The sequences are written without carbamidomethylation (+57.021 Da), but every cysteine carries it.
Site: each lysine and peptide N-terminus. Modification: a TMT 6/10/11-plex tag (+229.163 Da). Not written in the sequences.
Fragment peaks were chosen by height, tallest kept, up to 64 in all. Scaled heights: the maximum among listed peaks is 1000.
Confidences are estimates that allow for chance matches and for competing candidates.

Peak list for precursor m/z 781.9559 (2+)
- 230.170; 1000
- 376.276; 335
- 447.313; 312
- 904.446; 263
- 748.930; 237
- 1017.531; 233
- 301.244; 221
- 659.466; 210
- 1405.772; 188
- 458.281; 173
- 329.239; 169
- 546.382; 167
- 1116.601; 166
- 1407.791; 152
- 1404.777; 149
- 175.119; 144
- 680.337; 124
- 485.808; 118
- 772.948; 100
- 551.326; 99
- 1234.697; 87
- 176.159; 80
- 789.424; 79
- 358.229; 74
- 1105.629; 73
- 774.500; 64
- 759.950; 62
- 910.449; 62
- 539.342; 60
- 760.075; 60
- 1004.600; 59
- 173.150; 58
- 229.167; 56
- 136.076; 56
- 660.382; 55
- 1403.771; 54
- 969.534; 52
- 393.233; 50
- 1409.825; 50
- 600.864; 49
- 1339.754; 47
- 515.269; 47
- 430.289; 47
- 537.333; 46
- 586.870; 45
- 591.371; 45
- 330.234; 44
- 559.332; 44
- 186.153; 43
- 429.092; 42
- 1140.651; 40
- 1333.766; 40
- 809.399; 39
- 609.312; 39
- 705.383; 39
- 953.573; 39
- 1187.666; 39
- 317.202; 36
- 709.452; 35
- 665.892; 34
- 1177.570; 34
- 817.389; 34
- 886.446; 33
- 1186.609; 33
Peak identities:
376.276,y1+ +K
447.313,y2+ +A
546.382,y3+ +V
659.466,y4+ +L
774.500,y5+ +D
1105.629,y8+ +TTE
329.239,b1+ +V
458.281,b2+ +E
559.332,b3+ +T
660.382,b4+ +T
789.424,b5+ +E
904.446,b6+ +D
1017.531,b7+ +L
1116.601,b8+ +V
886.446,b6-H2O+
301.244,a1+
430.289,a2+
772.948,parent-H2O++
230.170,whole tag
Matches:
  VETTEDLVAK (confidence 0.99)
PTMs: only the fixed ones | Bonds covered: 9 of 9

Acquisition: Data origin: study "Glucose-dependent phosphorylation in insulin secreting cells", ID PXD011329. Derived from Rattus norvegicus. The sample: strain: INS-1E; material: cell lysate; medium: Krebs-Ringer bicarbonate HEPES buffer; multiplexed conditions: high glucose 16.7 mM and low glucose 2.5 mM at 5, 30 and 60 min. Protein cleavage by trypsin. The instrument in this experiment was LTQ Orbitrap Elite.